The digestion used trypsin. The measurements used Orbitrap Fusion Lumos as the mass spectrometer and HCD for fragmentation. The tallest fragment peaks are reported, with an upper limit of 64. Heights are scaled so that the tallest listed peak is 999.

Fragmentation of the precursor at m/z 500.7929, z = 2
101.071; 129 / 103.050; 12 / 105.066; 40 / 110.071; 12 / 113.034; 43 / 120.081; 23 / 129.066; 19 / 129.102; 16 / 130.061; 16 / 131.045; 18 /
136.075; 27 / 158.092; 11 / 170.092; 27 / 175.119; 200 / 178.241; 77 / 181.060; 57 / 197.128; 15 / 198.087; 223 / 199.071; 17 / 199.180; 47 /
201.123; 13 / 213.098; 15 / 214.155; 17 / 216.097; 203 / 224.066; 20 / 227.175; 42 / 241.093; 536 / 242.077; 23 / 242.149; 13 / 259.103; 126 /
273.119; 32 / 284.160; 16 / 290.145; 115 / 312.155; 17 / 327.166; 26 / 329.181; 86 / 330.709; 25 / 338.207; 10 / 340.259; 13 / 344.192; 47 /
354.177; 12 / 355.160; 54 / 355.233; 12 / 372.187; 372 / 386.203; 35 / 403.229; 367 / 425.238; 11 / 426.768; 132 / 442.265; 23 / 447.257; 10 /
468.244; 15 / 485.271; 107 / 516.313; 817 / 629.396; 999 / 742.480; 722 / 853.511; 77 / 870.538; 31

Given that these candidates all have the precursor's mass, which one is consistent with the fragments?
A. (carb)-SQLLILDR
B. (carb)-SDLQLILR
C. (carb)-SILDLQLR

A
The matched b and y ions number 11 for A, 3 for B and 3 for C.

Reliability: 85%
Peaks accounted for: 101.071 Q immonium, 103.050 a1+, 131.045 b1+, 158.092 y1-NH3+, 175.119 y1+, 199.180 int. LL-CO, 214.155 int. QL-CO, 227.175 int. LL, 241.093 b2-H2O+, 242.077 b2-NH3+, 242.149 int. QL, 259.103 b2+, 273.119 y2-NH3+, 290.145 y2+, 340.259 int. LLI, 344.192 a3+, 354.177 b3-H2O+, 355.160 b3-NH3+, 355.233 int. QLL, 372.187 b3+, 386.203 y3-NH3+, 403.229 y3+, 426.768 y7-H2O++, 468.244 b4-NH3+, 485.271 b4+, 516.313 y4+, 629.396 y5+, 742.480 y6+, 853.511 y7-NH3+, 870.538 y7+